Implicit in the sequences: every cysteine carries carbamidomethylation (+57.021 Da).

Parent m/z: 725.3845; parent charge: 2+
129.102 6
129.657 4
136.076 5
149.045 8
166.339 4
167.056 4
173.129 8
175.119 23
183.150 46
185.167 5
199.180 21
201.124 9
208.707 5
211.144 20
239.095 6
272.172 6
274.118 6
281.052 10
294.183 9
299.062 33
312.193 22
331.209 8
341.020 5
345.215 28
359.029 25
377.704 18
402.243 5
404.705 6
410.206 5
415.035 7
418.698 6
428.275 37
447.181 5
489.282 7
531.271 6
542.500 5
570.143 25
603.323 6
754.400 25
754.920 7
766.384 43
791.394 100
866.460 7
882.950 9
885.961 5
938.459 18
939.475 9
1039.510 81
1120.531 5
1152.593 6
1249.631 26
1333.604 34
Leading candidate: VTPITFPYGEPTK - 99%
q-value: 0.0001; Protein: Large ribosomal subunit protein uL30m (LOC113494488, A0A7E5VK32); Precursor neutral mass: 1448.754 Da; Order taken from the database: V1-T2, P7-Y8, G9-E10, P11-K13
Peaks accounted for: 791.394 (y7); 1039.510 (y9); 345.215 (y3); 1249.631 (y11); 312.193 (internal TPI); 938.459 (y8); 294.183 (internal TPI-18); 201.124 (b2); 173.129 (a2); 129.102 (y1-18); 531.271 (y5); 1152.593 (y10); 136.076 (imm Y)

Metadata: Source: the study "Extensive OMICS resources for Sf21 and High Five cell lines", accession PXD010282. The study covers Spodoptera frugiperda and Trichoplusia ni. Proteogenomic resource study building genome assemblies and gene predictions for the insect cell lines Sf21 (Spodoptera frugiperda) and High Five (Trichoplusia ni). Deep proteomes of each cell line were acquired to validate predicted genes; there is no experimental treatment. Conditions of this sample: strain: High Five; material: cells; extract: tryptic peptides, high pH reversed-phase prefractionated; method: MaxQuant Andromeda peak list, HCD FTMS. Digest: trypsin. Fragment m/z values are singly charged equivalents where a charge could be assigned, and as recorded otherwise.